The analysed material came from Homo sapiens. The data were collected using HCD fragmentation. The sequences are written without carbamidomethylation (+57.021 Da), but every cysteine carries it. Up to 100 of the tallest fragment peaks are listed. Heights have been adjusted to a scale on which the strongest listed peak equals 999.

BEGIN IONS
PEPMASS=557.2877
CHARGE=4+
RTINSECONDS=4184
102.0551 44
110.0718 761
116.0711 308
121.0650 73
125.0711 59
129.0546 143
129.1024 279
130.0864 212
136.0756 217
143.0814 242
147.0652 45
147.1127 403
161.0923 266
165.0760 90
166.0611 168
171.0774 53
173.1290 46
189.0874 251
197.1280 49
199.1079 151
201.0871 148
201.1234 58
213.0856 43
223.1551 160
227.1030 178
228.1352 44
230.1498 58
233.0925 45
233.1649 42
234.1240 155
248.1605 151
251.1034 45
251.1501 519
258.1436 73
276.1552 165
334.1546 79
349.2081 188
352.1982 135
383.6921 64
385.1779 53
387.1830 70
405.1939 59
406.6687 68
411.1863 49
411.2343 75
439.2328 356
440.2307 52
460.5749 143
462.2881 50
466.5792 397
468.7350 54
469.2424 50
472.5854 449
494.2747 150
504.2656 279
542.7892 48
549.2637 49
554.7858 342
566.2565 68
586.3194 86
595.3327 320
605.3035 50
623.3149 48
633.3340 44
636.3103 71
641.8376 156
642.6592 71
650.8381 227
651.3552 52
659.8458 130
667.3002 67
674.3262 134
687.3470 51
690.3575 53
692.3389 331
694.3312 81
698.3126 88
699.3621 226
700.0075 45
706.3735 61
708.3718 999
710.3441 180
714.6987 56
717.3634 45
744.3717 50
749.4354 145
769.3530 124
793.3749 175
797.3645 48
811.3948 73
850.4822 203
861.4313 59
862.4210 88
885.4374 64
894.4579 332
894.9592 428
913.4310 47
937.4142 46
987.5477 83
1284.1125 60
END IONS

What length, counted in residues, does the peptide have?
Its length is 21 residues.

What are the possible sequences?
  STIHPSSTPETTHTSTVLTTK, 99%

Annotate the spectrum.
147.1127	y(1)+
248.1605	y(2)+
349.2081	y(3)+
462.2881	y(4)+
749.4354	y(7)+
850.4822	y(8)+
987.5477	y(9)+
494.2747	y(9)++
595.3327	y(11)++
659.8458	y(12)++
440.2307	y(12)+++
708.3718	y(13)++
472.5854	y(13)+++
894.4579	y(17)++
189.0874	b(2)+
439.2328	b(4)+
623.3149	b(6)+
710.3441	b(7)+
811.3948	b(8)+
129.1024	y(1)-H2O+
130.0864	y(1)-NH3+
230.1498	y(2)-H2O+
116.0711	y(2)-NH3++
586.3194	y(11)-H2O++
650.8381	y(12)-H2O++
699.3621	y(13)-H2O++
885.4374	y(17)-H2O++
171.0774	b(2)-H2O+
605.3035	b(6)-H2O+
692.3389	b(7)-H2O+
793.3749	b(8)-H2O+
161.0923	a(2)+
411.2343	a(4)+
173.1290	internal TV-CO
199.1079	internal TP
201.1234	internal TV
223.1551	internal IH-CO
227.1030	internal PE
251.1501	internal IH
352.1982	internal TIH
566.2565	internal PETTH
667.3002	internal PETTHT
102.0551	imm E
110.0718	imm H
894.9592	y(17)++ isotope